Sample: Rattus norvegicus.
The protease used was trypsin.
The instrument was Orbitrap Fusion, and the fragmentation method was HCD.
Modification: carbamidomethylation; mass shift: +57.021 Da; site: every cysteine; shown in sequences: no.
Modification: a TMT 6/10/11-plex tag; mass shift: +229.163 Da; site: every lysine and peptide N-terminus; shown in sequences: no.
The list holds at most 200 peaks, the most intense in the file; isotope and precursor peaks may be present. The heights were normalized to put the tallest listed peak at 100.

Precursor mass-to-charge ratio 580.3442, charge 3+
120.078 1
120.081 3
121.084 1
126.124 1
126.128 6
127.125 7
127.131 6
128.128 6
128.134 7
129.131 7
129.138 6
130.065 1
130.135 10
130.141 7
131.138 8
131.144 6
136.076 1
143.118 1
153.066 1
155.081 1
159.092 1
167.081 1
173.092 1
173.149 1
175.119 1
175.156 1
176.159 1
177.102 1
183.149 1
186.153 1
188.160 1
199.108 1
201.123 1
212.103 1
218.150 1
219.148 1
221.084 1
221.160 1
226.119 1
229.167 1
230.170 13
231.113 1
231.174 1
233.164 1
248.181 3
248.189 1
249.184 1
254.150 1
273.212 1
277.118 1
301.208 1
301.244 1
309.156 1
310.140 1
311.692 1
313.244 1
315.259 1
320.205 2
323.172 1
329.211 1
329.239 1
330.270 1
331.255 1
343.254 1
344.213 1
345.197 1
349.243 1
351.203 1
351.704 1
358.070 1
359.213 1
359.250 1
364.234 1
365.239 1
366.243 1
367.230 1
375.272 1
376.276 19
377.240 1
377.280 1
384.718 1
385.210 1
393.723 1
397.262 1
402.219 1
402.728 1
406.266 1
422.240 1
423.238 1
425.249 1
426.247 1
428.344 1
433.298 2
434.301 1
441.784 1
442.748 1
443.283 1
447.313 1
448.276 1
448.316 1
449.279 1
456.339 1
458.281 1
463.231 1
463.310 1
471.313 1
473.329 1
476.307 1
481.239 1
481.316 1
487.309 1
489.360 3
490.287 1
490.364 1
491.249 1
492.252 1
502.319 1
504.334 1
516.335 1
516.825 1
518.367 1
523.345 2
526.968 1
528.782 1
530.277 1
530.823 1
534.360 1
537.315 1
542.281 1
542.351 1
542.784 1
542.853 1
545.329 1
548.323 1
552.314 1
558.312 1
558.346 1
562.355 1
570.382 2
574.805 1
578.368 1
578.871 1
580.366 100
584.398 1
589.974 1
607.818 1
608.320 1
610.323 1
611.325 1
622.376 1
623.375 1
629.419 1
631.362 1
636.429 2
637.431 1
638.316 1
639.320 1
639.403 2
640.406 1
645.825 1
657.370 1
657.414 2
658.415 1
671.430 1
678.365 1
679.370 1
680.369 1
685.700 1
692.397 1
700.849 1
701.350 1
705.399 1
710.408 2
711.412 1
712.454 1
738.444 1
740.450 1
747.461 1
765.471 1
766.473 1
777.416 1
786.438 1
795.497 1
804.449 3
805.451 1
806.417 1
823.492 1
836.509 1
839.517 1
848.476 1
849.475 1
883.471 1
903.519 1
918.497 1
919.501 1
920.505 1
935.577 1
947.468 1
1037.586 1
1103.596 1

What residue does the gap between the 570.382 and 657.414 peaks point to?
Gap 87.032: serine (S), residue mass 87.032.

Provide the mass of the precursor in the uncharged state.
The neutral mass is 1738.011 Da, from (m/z − 1.00728) × 3.

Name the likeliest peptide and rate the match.
LINSM(ox)VAEFLK, almost certain

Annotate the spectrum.
ion	m/z
y1	376.276
y2	489.360
y3	636.429
y4	765.471
y5	836.509
y6	935.577
b1	343.254
b2	456.339
b3	570.382
b4	657.414
b5	804.449
b6	903.519
b8	1103.596
y1-NH3	359.250
y4-H2O	747.461
b4-H2O	639.403
b5-CH4SO	740.450
b5-H2O	786.438
b6-CH4SO	839.517
a1	315.259
a2	428.344
a4	629.419
int EF	277.118
immonium F	120.081
intact tag	230.170
reporter ion	126.124
reporter ion	126.128
reporter ion	127.125
reporter ion	127.131
reporter ion	128.128
reporter ion	128.134
reporter ion	129.131
reporter ion	129.138
reporter ion	130.135
reporter ion	130.141
reporter ion	131.138
reporter ion	131.144
immonium F 13C	121.084
intact tag 13C	231.174
y1 13C	377.280
y2 13C	490.364
y3 13C	637.431
b4-H2O 13C	640.406
b4 13C	658.415
y4 13C	766.473
b5 13C	805.451

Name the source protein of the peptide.
Adenylyl cyclase-associated protein 2 (Cap2, P52481), residues 53 to 63.

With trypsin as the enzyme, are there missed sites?
None.

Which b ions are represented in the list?
b1, b2, b3, b4, b5, b6 and b8.